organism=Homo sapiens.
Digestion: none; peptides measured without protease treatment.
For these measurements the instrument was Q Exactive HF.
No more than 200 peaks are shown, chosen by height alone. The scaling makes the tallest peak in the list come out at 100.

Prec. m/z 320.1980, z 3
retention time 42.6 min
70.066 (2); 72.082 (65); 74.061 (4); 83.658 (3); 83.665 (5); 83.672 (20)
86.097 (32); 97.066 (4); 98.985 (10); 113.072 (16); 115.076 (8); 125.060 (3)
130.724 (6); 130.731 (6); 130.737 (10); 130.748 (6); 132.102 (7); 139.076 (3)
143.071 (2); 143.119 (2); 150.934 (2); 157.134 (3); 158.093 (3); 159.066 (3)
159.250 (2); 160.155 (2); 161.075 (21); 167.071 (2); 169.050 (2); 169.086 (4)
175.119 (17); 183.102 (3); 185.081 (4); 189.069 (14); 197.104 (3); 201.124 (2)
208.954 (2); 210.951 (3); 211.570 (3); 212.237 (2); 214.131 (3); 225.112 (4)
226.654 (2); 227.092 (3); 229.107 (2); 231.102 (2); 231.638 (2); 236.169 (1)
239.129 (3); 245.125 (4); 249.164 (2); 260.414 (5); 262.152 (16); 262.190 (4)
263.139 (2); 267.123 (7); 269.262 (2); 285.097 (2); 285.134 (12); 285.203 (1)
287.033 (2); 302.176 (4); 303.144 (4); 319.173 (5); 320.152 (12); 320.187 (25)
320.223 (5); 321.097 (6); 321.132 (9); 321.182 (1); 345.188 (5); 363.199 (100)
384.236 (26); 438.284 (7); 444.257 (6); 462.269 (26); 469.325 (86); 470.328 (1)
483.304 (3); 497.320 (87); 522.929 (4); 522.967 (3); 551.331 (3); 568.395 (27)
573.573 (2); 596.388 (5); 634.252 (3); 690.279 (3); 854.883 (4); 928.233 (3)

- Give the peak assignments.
  175.119 (y1 +R), 262.152 (y2 +S), 363.199 (y3 +T), 462.269 (y4 +V), 231.638 (y4^2), 214.131 (b2 +GR), 384.236 (b4 +LG), 497.320 (b5 +L), 249.164 (b5^2), 596.388 (b6 +V), 158.093 (y1-17), 245.125 (y2-17), 345.188 (y3-18), 444.257 (y4-18), 197.104 (b2-17), 469.325 (a5), 568.395 (a6), 201.124 (VT internal), 72.082 (V immonium), 74.061 (T immonium), 86.097 (L/I immonium), 470.328 (a5 13C)

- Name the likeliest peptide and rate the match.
  GRLGLVTSR, 99%

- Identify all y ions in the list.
  y1, y2, y3 and y4.

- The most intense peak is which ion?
  m/z 363.199, ion y3, the last 3 residues (TSR), charge 1+.

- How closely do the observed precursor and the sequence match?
  The calculated m/z comes out at 320.1979, for an error of +0.2 ppm.